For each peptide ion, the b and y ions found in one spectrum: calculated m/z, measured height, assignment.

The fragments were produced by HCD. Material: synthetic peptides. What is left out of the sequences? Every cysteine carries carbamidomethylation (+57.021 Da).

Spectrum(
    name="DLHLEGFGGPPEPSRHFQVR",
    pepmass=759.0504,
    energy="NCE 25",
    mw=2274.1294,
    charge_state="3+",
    mz=np.array([1249.58, 1024.02, 1001.48, 955.49, 926.44, 898.95, 834.42, 805.91, 795.39, 732.38, 717.34, 703.87, 675.36, 665.33, 608.30, 513.78, 479.26, 366.18, 175.12]),
    intensity=np.array([5, 8, 5, 77, 6, 100, 75, 11, 4, 29, 3, 5, 15, 11, 19, 7, 17, 50, 10]),
    ann=["b12", "y18++", "b18++", "y17++", "b9", "y16++", "y15++", "y14++", "b15++", "y13++", "b14++", "y12++", "y11++", "b6", "b5", "y8++", "b4", "b3", "y1"]
)

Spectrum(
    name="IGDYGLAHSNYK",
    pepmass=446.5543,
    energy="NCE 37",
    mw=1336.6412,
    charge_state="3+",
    mz=np.array([1052.52, 889.45, 832.43, 719.35, 648.31, 526.76, 511.25, 506.22, 445.23, 424.22, 416.72, 360.18, 324.66, 310.18, 286.14, 171.11, 147.11]),
    intensity=np.array([10, 65, 17, 79, 75, 18, 100, 11, 21, 34, 14, 20, 22, 36, 11, 34, 49]),
    ann=["y9", "y8", "y7", "y6", "y5", "y9++", "y4", "b5", "y8++", "y3", "y7++", "y6++", "y5++", "y2", "b3", "b2", "y1"]
)

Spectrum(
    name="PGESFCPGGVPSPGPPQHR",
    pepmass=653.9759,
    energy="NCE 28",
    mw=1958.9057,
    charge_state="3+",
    mz=np.array([1172.50, 988.42, 972.50, 931.93, 889.35, 875.45, 795.39, 788.42, 721.85, 691.36, 678.26, 641.84, 634.34, 537.29, 536.29, 518.22, 486.75, 438.23, 394.71, 371.16, 317.67, 284.12, 175.12, 155.08]),
    intensity=np.array([10, 52, 61, 9, 27, 10, 3, 42, 4, 10, 23, 17, 12, 3, 2, 3, 71, 2, 100, 3, 16, 16, 10, 7]),
    ann=["b12", "b10", "y9", "y18++", "b9", "y8", "y15++", "y7", "y14++", "y6", "b6", "y13++", "y5", "y4", "y10++", "b5", "y9++", "y8++", "y7++", "b4", "y5++", "b3", "y1", "b2"]
)

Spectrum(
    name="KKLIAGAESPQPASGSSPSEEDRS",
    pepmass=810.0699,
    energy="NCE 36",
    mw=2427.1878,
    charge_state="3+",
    mz=np.array([1305.56, 1208.50, 1137.47, 1123.65, 1050.43, 995.59, 993.41, 906.38, 898.54, 819.35, 811.50, 722.30, 682.46, 653.28, 646.37, 635.26, 611.42, 610.85, 569.24, 562.33, 554.40, 506.22, 498.30, 483.37, 453.69, 449.77, 410.18, 406.26, 377.18, 370.28, 262.15, 257.20, 242.19, 129.10]),
    intensity=np.array([70, 23, 69, 46, 50, 7, 23, 33, 57, 100, 22, 16, 17, 48, 7, 14, 3, 7, 3, 22, 19, 18, 13, 15, 5, 12, 21, 2, 26, 9, 50, 11, 2, 32]),
    ann=["y13", "y12", "y11", "b11", "y10", "b10", "y9", "y8", "b9", "y7", "b8", "y6", "b7", "y13++", "b13++", "y5", "b6", "b12++", "y11++", "b11++", "b5", "y4", "b10++", "b4", "y8++", "b9++", "y7++", "b8++", "y3", "b3", "y2", "b2", "b4++", "b2++"]
)

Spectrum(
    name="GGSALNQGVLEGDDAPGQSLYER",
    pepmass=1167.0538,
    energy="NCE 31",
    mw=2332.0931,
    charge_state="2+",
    mz=np.array([1947.90, 1833.86, 1705.80, 1648.78, 1549.71, 1436.63, 1384.63, 1307.59, 1250.56, 1135.54, 1083.54, 1026.52, 1020.51, 974.46, 949.47, 897.48, 852.42, 795.40, 784.39, 775.36, 685.33, 667.34, 654.30, 628.30, 580.31, 500.25, 467.22, 386.20, 304.16, 273.12, 202.08, 175.12, 115.05]),
    intensity=np.array([4, 3, 26, 8, 51, 38, 2, 62, 10, 25, 1, 3, 65, 1, 100, 2, 10, 3, 8, 3, 5, 27, 3, 11, 11, 6, 18, 11, 11, 15, 5, 17, 1]),
    ann=["y18", "y17", "y16", "y15", "y14", "y13", "b15", "y12", "y11", "y10", "b12", "b11", "y9", "y18++", "y8", "b10", "y7", "y6", "b9", "y14++", "b8", "y5", "y12++", "b7", "y4", "b6", "y3", "b5", "y2", "b4", "b3", "y1", "b2"]
)

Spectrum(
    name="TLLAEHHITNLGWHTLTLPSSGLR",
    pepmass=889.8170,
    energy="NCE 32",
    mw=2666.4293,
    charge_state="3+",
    mz=np.array([1486.78, 1424.76, 1300.70, 1243.68, 1181.66, 1170.61, 1162.11, 1135.10, 1130.60, 1070.57, 1044.60, 1026.55, 1016.55, 1002.04, 943.56, 933.52, 919.49, 915.50, 876.97, 862.95, 830.47, 812.42, 802.42, 743.89, 729.43, 684.38, 665.36, 650.85, 622.34, 616.34, 591.34, 565.80, 528.30, 399.26, 328.22, 308.67, 215.14, 175.12]),
    intensity=np.array([19, 8, 21, 9, 27, 11, 5, 10, 7, 11, 100, 20, 5, 28, 57, 18, 5, 14, 13, 17, 76, 28, 19, 5, 28, 5, 17, 18, 6, 87, 25, 10, 6, 6, 16, 3, 53, 17]),
    ann=["b13", "y13", "b12", "b11", "y11", "y21++", "b21++", "y20++", "b10", "y19++", "y10", "b18++", "b9", "y18++", "y9", "y17++", "b16++", "b8", "y16++", "b15++", "y8", "b14++", "b7", "b13++", "y7", "y12++", "b6", "b12++", "b11++", "y6", "y11++", "b10++", "b5", "b4", "b3", "y6++", "b2", "y1"]
)

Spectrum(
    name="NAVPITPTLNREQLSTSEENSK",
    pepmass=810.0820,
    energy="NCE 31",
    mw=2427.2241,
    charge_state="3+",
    mz=np.array([1072.55, 1024.02, 967.48, 916.95, 881.38, 868.43, 794.35, 693.30, 606.27, 477.23, 348.19, 285.16, 234.14, 186.09, 147.11]),
    intensity=np.array([100, 7, 26, 31, 5, 4, 5, 4, 3, 6, 7, 54, 5, 39, 5]),
    ann=["y19++", "y18++", "y17++", "y16++", "y8", "y15++", "y7", "y6", "y5", "y4", "y3", "b3", "y2", "b2", "y1"]
)

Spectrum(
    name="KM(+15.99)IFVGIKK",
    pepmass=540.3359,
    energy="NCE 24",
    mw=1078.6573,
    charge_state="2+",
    mz=np.array([951.57, 933.56, 805.46, 804.53, 692.38, 691.45, 635.36, 544.38, 536.29, 476.29, 467.28, 445.31, 389.22, 388.29, 276.14, 275.21, 147.11]),
    intensity=np.array([92, 50, 86, 49, 8, 24, 17, 14, 14, 100, 7, 20, 13, 3, 20, 47, 85]),
    ann=["y8", "b8", "b7", "y7", "b6", "y6", "b5", "y5", "b4", "y8++", "b8++", "y4", "b3", "y3", "b2", "y2", "y1"]
)

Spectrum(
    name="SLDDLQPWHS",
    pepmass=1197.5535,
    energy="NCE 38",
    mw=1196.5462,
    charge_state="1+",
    mz=np.array([544.26, 526.24, 431.18, 429.19, 316.15, 243.11, 201.12]),
    intensity=np.array([11, 26, 43, 15, 21, 100, 45]),
    ann=["b5", "y4", "b4", "y3", "b3", "y2", "b2"]
)

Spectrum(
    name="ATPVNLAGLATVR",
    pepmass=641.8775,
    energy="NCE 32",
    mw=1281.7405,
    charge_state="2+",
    mz=np.array([1110.66, 1013.61, 914.54, 800.50, 687.41, 616.38, 606.36, 596.34, 559.36, 555.84, 507.31, 483.26, 446.27, 375.24, 369.21, 274.19, 270.14, 175.12, 173.09]),
    intensity=np.array([28, 20, 100, 33, 94, 70, 2, 3, 7, 51, 2, 2, 14, 7, 3, 3, 3, 9, 10]),
    ann=["y11", "y10", "y9", "y8", "y7", "y6", "y12++", "b6", "y5", "y11++", "y10++", "b5", "y4", "y3", "b4", "y2", "b3", "y1", "b2"]
)

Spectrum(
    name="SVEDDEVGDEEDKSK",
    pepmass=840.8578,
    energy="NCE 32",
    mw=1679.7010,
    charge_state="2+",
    mz=np.array([1494.61, 1365.57, 1250.54, 1135.51, 1006.47, 907.40, 850.38, 747.81, 735.35, 675.25, 477.27, 362.24, 316.15, 234.14, 187.11]),
    intensity=np.array([20, 28, 21, 24, 40, 100, 7, 23, 26, 6, 16, 18, 9, 8, 51]),
    ann=["y13", "y12", "y11", "y10", "y9", "y8", "y7", "y13++", "y6", "b6", "y4", "y3", "b3", "y2", "b2"]
)

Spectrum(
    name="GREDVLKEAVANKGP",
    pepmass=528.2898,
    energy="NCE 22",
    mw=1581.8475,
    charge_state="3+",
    mz=np.array([798.45, 785.42, 734.40, 705.89, 670.35, 656.37, 641.84, 585.34, 584.82, 563.33, 557.27, 549.30, 513.80, 499.77, 486.27, 464.25, 458.20, 457.26, 415.23, 399.73, 393.21, 335.68, 301.19, 293.17, 173.09, 116.07]),
    intensity=np.array([19, 26, 38, 100, 61, 31, 9, 45, 13, 23, 15, 48, 3, 66, 47, 67, 16, 23, 14, 8, 11, 2, 8, 3, 80, 28]),
    ann=["b7", "y8", "b14++", "b13++", "b6", "y7", "b12++", "y6", "b11++", "y11++", "b5", "b10++", "y10++", "b9++", "y5", "b8++", "b4", "y9++", "y4", "b7++", "y8++", "b6++", "y3", "y6++", "y2", "y1"]
)

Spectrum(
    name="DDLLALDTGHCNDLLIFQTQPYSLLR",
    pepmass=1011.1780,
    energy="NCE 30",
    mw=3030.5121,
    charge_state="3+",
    mz=np.array([1779.86, 1666.77, 1553.69, 1440.61, 1365.75, 1325.58, 1288.15, 1252.67, 1211.54, 1105.60, 1051.51, 977.54, 876.49, 833.89, 777.35, 756.38, 748.44, 720.81, 641.35, 528.27, 488.32, 457.23, 401.29, 374.72, 344.15, 288.20, 231.06, 175.12]),
    intensity=np.array([6, 12, 18, 20, 16, 2, 3, 48, 2, 33, 6, 57, 28, 7, 21, 2, 100, 34, 7, 18, 8, 14, 5, 2, 27, 6, 2, 14]),
    ann=["b16", "b15", "b14", "b13", "y11", "b12", "y22++", "y10", "b11", "y9", "b10", "y8", "y7", "b15++", "b14++", "b7", "y6", "b13++", "b6", "b5", "y4", "b4", "y3", "y6++", "b3", "y2", "b2", "y1"]
)

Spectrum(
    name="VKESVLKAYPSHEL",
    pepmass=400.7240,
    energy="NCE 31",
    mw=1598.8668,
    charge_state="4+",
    mz=np.array([944.48, 816.39, 745.35, 656.40, 582.29, 558.33, 543.31, 509.80, 485.24, 472.75, 444.25, 428.27, 398.20, 357.21, 291.65, 228.17, 132.10]),
    intensity=np.array([12, 21, 20, 17, 100, 11, 37, 23, 75, 16, 38, 16, 44, 14, 59, 17, 56]),
    ann=["y8", "y7", "y6", "b6", "y5", "b10++", "b5", "b9++", "y4", "y8++", "b4", "b8++", "y3", "b3", "y5++", "b2", "y1"]
)